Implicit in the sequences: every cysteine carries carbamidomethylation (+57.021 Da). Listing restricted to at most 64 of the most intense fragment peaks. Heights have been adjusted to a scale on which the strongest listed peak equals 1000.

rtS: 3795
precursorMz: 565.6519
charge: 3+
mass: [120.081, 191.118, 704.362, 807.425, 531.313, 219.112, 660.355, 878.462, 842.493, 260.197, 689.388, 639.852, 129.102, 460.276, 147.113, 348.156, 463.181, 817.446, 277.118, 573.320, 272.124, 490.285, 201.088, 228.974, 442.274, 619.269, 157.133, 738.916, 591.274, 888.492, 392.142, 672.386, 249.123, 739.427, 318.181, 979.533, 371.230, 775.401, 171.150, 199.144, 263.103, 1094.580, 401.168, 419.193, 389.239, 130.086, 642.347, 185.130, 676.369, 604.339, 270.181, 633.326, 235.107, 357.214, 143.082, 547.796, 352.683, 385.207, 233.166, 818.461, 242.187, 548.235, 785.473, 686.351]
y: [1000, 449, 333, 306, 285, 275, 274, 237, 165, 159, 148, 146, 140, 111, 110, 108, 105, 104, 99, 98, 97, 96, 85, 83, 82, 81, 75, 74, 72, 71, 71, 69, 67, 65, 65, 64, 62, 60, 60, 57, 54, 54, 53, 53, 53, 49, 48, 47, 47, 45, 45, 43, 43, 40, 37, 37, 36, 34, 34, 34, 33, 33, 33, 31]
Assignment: AFVVALDHGLVMGPLR
ID confidence: 0.99
Other candidates: -
Mods: none | Calculated monoisotopic mass: 1693.9338 Da | Precursor error: +0.1 ppm | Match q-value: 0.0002 | Order not shown by the fragments: A1-F2, G13-R16
Annotation: 442.274 (y4); 573.320 (y5); 672.386 (y6); 785.473 (y7); 842.493 (y8); 490.285 (y9++); 1094.580 (y10); 547.796 (y10++); 604.339 (y11++); 639.852 (y12++); 689.388 (y13++); 738.916 (y14++); 219.112 (b2); 318.181 (b3); 191.118 (a2); 157.133 (internal AL-CO); 171.150 (internal VV-CO); 185.130 (internal AL); 199.144 (internal VV); 270.181 (internal VVA); 120.081 (immonium F)
Probable co-eluting peptide: LKDFEAIAFEAAELK (3+, m/z 565.64): 147.113 (y1); 242.187 (b2); 260.197 (y2); 357.214 (b3); 389.239 (y3); 460.276 (y4); 531.313 (y5); 633.326 (b5); 660.355 (y6); 704.362 (b6); 807.425 (y7); 817.446 (b7); 878.462 (y8)

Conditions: Conditions of this sample: organism: Metallosphaera javensis and Candidatus Micrarchaeota ARM-1; material: whole cells; treatment: co-culture with symbiont ARM-1. The digestion used trypsin. Instrument and fragmentation method: Orbitrap Exploris 480, HCD.